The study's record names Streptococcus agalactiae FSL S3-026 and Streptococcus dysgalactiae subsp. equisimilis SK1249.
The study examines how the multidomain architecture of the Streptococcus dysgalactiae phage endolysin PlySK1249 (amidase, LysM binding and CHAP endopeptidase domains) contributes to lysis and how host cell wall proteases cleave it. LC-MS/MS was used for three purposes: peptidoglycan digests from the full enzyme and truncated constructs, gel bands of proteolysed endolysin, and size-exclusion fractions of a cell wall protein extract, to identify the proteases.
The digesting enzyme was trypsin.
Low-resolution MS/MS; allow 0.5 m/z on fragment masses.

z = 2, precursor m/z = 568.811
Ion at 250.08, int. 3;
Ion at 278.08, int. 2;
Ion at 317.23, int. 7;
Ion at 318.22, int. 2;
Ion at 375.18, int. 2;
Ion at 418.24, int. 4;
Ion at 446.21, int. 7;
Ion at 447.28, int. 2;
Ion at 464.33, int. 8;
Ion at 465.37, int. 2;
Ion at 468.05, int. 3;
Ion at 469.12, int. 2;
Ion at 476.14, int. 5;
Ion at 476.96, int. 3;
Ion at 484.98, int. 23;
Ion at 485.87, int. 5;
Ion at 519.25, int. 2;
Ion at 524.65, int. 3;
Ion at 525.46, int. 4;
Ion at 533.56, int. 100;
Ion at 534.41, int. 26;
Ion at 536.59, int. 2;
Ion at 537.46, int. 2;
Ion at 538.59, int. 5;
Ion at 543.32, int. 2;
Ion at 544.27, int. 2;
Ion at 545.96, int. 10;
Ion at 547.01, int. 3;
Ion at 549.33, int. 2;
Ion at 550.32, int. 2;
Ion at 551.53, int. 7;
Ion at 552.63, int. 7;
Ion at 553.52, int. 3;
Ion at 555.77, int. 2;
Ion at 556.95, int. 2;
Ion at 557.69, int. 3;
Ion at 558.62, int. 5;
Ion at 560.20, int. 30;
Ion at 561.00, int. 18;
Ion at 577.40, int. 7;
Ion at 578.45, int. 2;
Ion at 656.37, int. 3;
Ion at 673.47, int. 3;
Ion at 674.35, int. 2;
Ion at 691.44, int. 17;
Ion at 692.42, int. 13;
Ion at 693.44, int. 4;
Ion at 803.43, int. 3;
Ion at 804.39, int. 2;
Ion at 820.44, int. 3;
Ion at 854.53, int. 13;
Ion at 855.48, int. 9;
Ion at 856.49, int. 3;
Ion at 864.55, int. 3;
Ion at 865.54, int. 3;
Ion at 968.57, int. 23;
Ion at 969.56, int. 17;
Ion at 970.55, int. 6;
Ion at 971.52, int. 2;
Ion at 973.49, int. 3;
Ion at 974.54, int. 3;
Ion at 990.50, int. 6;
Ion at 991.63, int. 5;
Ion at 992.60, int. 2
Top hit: APNYNLFGIK
Confidence: secure, 99%
Alternatives: nothing close
Mods: none
Formula: C54H81N13O14
Calculated mass: 1135.6026 Da
Intensity explained: 53%
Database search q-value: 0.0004
Neutral mass: 1135.607 Da
Order taken from the database: G8-I9
Marked peaks:
* 317.23 = y3
* 464.33 = y4
* 577.40 = y5
* 691.44 = y6
* 854.53 = y7
* 968.57 = y8
* 484.98 = y8(2+)
* 533.56 = y9(2+)
* 446.21 = b4
* 820.44 = b7
* 990.50 = b9
* 656.37 = b6-NH3
* 803.43 = b7-NH3
* 973.49 = b9-NH3
* 418.24 = a4
* 465.37 = y4 13C
* 578.45 = y5 13C
* 804.39 = b7-NH3 13C
* 969.56 = y8 13C
* 974.54 = b9-NH3 13C